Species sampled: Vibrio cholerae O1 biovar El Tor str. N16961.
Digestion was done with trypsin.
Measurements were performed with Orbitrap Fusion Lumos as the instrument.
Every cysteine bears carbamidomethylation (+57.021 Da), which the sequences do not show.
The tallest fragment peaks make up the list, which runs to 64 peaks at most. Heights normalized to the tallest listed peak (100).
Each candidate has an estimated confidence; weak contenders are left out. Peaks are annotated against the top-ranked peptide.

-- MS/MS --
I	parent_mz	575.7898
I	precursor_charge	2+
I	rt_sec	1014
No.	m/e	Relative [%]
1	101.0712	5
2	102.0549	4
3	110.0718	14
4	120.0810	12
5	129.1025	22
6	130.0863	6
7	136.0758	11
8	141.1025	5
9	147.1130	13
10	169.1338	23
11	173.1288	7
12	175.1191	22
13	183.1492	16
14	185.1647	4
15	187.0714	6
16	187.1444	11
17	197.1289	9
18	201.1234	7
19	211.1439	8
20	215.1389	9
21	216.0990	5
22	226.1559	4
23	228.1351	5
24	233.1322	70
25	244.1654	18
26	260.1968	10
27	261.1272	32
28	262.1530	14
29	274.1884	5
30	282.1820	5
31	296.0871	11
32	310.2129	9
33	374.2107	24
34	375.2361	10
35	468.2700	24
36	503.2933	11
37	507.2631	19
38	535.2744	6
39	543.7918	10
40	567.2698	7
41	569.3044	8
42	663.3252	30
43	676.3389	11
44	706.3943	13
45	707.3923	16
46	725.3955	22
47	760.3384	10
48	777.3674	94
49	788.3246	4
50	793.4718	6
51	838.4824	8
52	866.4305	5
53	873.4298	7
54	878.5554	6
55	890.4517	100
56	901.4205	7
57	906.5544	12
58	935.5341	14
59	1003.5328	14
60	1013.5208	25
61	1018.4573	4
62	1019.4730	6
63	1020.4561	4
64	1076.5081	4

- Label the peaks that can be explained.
  890.45: y7
777.37: y6
233.13: a2
261.13: b2
663.33: y5
374.21: b3
175.12: y1
262.15: y2
1003.53: y8
503.29: y4
543.79: precursor-CH4SO 2+
760.34: y6-NH3
375.24: y3
197.13: b2-CH4SO
310.21: b3-CH4SO
201.12: int(LS)
873.43: y7-NH3
173.13: int(LS-CO)
101.07: imm(Q)
228.14: int(LN)

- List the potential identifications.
  M[Oxidation]LLNCQLSR
ID confidence: secure, 99%

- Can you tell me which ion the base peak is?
  The signal at m/z 890.4517 is annotated y7: the last 7 residues (LNCQLSR), charge 1+.

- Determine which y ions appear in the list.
  y1, y2, y3, y4, y5, y6, y7 and y8.

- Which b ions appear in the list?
  b2 and b3.